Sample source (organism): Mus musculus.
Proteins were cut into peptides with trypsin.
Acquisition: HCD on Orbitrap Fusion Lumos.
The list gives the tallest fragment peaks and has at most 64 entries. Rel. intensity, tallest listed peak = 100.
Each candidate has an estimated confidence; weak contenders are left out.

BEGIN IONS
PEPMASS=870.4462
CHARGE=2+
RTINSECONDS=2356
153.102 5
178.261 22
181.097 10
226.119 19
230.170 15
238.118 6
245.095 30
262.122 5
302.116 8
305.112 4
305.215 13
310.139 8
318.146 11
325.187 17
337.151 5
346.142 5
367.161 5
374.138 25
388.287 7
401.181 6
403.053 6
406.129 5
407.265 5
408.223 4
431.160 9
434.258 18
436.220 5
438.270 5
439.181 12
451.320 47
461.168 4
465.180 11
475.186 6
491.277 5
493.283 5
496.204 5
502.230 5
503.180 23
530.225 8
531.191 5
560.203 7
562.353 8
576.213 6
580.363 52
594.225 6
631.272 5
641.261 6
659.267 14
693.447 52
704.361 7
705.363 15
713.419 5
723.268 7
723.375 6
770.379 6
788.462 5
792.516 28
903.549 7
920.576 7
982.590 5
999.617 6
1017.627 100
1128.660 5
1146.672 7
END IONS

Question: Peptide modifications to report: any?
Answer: Yes; oxidation on M4 and a TMTpro tag on K12.

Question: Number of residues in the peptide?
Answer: Length: 12 residues.

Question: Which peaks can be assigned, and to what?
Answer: [(451.320, "y1 +K(tmtpro)"), (580.363, "y2 +E"), (693.447, "y3 +I"), (792.516, "y4 +V"), (920.576, "y5 +Q"), (1017.627, "y6 +P"), (1146.672, "y7 +E"), (318.146, "b3 +YGP"), (465.180, "b4 +M(ox)"), (594.225, "b5 +E"), (723.268, "b6 +E"), (562.353, "y2-H2O"), (903.549, "y5-NH3"), (999.617, "y6-H2O"), (1128.660, "y7-H2O"), (401.181, "b4-CH4SO"), (530.225, "b5-CH4SO"), (576.213, "b5-H2O"), (659.267, "b6-CH4SO"), (226.119, "int PQ"), (245.095, "int PM(ox)"), (302.116, "int GPM(ox)"), (325.187, "int PQV"), (374.138, "int PM(ox)E"), (406.129, "int M(ox)EE"), (431.160, "int GPM(ox)E"), (438.270, "int PQVI"), (503.180, "int PM(ox)EE"), (305.215, "intact tag")]

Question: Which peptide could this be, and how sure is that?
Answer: YGPM(ox)EEPQVIEK(tmtpro)
Certainty: very likely, 95%
Other contenders: none close

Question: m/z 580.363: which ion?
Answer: m/z 580.363 is labelled y2, which refers to the last 2 residues (EK), charge 1+.

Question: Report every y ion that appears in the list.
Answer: y1, y2, y3, y4, y5, y6 and y7.

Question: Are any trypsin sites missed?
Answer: Zero missed sites.

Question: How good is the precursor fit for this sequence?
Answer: The mass error is +0.4 ppm, as the calculated m/z is 870.4459.